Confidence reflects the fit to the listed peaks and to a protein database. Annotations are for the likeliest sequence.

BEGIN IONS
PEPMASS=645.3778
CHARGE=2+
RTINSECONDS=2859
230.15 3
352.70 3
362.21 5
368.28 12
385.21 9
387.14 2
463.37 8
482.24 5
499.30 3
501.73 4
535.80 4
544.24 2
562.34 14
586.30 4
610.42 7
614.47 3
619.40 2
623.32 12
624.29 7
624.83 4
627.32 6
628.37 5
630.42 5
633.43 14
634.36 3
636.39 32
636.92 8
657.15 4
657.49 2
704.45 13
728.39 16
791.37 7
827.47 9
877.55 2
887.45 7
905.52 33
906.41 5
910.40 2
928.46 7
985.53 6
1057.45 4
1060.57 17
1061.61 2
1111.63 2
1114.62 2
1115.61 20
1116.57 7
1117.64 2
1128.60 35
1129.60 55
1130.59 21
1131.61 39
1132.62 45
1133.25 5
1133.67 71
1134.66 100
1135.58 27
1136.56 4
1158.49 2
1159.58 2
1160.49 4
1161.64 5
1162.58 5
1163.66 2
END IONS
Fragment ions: 385.21 y3; 499.30 y4; 586.30 y5; 657.49 y6; 728.39 y7; 827.47 y8; 928.46 y9; 362.21 b1; 463.37 b2; 562.34 b3; 633.43 b4; 704.45 b5; 791.37 b6; 905.52 b7; 1115.61 b9; 368.28 y3-NH3; 482.24 y4-NH3; 910.40 y9-H2O; 544.24 b3-H2O; 887.45 b7-H2O; 985.53 b8-NH3; 877.55 a7; 636.39 p-H2O^2; 634.36 b4 13C; 906.41 b7 13C; 1116.57 b9 13C
What it could be:
  [+304.2071]-GTVAASNPIR (confidence 99%)
Modifications: a TMTpro tag on the N-terminus | Elemental formula: C49[13C]7H97N15[15N]2O17 | Mass error: -1.0 ppm | Intensity explained: 32% | Backbone bonds with an ion: 8 of 9 | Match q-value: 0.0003 | Species: Streptomyces formicae | Neutral mass: 1288.741 Da

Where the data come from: The sample under study is from Streptomyces formicae. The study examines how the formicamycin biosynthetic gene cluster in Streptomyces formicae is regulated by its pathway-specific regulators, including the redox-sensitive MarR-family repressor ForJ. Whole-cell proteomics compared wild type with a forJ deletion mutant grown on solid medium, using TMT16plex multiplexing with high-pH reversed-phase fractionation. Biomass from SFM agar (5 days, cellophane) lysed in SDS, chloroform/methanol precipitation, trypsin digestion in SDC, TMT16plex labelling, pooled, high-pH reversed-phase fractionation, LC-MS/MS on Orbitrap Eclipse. Sample details: material: whole-cell biomass; medium: SFM agar; time: 5 days growth. Protease for the digest: trypsin. These are CID spectra acquired on Orbitrap Eclipse. The fragment scans are low resolution (about ±0.5 m/z).